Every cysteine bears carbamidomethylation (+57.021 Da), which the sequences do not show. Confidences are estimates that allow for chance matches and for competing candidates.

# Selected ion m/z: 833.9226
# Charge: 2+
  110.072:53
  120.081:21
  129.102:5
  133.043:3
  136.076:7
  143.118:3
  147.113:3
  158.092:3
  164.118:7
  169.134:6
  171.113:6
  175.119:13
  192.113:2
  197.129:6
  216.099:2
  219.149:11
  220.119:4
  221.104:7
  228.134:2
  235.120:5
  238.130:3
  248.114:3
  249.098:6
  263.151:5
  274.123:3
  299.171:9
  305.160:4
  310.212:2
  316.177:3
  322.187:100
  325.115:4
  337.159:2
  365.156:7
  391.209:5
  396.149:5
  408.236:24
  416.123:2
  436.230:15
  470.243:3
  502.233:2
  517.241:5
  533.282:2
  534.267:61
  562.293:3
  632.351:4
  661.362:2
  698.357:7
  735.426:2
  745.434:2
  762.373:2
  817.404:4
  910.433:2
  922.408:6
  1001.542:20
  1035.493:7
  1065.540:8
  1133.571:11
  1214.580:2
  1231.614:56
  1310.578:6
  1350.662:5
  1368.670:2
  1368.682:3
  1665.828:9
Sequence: VAQHPVLCIDPDFR - firm
Mods: only the fixed ones; Calculated monoisotopic mass: 1665.8297 Da; Mass error: +0.6 ppm; Neutral mass: 1665.831 Da
Peak assignments:
imm H	110.072
imm F	120.081
imm C(cam)	133.043
a2	143.118
y1-NH3	158.092
int(PV-CO)	169.134
b2	171.113
y1	175.119
int(PV)	197.129
int(HP)	235.120
int(LC)	274.123
b3	299.171
y2-NH3	305.160
int(PVL)	310.212
y2	322.187
int(AQH)	337.159
a4	408.236
b4	436.230
int(PVLC)	470.243
int(LCID)	502.233
y4-NH3	517.241
b5	533.282
y4	534.267
b6	632.351
int(PVLCID)	698.357
b7	745.434
y6	762.373
y7	922.408
y8	1035.493
b10	1133.571
y10-NH3	1214.580
y10	1231.614
y11-H2O	1350.662
y11	1368.670

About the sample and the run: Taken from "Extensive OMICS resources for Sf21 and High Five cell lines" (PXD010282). Species listed for the study: Spodoptera frugiperda and Trichoplusia ni. The sample: strain: Sf21; material: cells; extract: tryptic peptides, high pH reversed-phase prefractionated; method: MaxQuant Andromeda peak list, HCD FTMS. Cleavage enzyme: trypsin. Fragment peaks have been charge-reduced to 1+ wherever their charge could be determined.